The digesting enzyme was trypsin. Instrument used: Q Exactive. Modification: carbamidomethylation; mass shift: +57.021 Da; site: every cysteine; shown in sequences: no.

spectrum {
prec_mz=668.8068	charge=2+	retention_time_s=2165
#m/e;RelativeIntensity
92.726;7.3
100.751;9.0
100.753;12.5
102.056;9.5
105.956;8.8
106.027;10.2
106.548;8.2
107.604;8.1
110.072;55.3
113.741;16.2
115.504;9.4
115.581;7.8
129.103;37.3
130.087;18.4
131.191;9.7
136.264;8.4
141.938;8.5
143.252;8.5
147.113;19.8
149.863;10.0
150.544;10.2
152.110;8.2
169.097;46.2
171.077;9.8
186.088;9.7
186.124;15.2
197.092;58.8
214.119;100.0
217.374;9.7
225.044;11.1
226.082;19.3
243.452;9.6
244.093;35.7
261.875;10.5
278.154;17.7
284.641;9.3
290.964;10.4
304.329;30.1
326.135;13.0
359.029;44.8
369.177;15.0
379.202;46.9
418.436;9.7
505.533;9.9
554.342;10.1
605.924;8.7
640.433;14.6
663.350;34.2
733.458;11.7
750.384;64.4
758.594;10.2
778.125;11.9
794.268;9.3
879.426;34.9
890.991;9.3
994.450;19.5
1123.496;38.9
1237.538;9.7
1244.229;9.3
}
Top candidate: VNEDESGNITMK (confident)
Mods: none
Calculated monoisotopic mass: 1335.5976 Da
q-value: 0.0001
Precursor neutral mass: 1335.599 Da
Residues the ladder does not order: G7-I9
Peak identities: {"Imm-E": 102.056, "y1-H2O": 129.103, "y1-NH3": 130.087, "y1": 147.113, "a2": 186.124, "b2-NH3": 197.092, "b2": 214.119, "NE-H2O internal": 226.082, "NE internal": 244.093, "y2": 278.154, "b3-NH3": 326.135, "y3": 379.202, "y6": 663.350, "y7": 750.384, "y8": 879.426, "y9": 994.450, "y10": 1123.496, "y11": 1237.538}